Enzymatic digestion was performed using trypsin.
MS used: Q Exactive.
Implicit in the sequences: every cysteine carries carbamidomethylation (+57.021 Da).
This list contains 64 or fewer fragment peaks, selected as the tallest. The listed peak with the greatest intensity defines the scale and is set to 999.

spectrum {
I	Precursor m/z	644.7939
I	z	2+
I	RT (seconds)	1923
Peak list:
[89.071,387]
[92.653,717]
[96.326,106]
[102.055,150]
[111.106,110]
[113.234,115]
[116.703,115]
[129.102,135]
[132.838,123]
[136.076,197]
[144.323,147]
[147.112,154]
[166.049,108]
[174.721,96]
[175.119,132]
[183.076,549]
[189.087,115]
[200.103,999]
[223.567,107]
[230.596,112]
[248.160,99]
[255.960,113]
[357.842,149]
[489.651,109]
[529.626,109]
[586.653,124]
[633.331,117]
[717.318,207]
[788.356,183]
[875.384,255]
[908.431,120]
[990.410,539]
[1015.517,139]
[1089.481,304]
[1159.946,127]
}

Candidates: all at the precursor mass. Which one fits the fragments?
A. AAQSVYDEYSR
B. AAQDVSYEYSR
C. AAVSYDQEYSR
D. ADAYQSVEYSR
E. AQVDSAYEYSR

Answer: E

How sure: 99%
Explained peaks:
mz,ion
175.119,y1
717.318,y5
788.356,y6
875.384,y7
990.410,y8
1089.481,y9
200.103,b2
183.076,b2-17
102.055,Imm-E
136.076,Imm-Y